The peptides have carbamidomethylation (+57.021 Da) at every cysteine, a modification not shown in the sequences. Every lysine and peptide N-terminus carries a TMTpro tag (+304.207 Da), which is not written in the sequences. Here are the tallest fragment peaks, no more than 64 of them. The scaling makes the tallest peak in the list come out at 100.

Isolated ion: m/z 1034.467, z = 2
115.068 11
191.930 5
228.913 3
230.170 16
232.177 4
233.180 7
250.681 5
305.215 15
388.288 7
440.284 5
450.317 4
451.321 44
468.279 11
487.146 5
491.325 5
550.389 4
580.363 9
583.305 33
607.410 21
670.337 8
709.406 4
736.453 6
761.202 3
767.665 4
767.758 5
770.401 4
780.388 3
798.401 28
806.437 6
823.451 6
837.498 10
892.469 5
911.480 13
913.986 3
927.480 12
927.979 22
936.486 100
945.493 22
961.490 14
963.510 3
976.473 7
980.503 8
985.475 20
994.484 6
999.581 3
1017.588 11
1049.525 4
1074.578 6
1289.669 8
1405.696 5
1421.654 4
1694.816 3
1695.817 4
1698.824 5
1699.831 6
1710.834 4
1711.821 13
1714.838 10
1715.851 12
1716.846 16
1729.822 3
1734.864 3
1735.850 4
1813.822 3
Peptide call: YDSQLS[+79.9663]S[+79.9663]NEEK
Reliability: 99%
Theoretical neutral mass: 2066.9096 Da
Cleavages seen: 9 of 10
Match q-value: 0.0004
Protein: Zinc transporter ZIP6 (Slc39a6, Q8C145)
Location: 483-493
Organism: Mus musculus
Order not shown by the fragments: none
Identified fragments: 451.321 -> y1 +K; 580.363 -> y2 +E; 709.406 -> y3 +E; 823.451 -> y4 +N; 468.279 -> b1 +Y; 583.305 -> b2 +D; 670.337 -> b3 +S; 798.401 -> b4 +Q; 911.480 -> b5 +L; 892.469 -> y5-H3PO4; 780.388 -> b4-H2O; 980.503 -> b6-H3PO4; 440.284 -> a1; 770.401 -> a4; 985.475 -> p-H3PO4 2+; 305.215 -> intact tag

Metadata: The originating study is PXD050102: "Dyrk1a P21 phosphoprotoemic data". Material from Mus musculus was analysed. The digest was prepared with trypsin. Spectra were acquired by HCD fragmentation; the instrument was Orbitrap Fusion.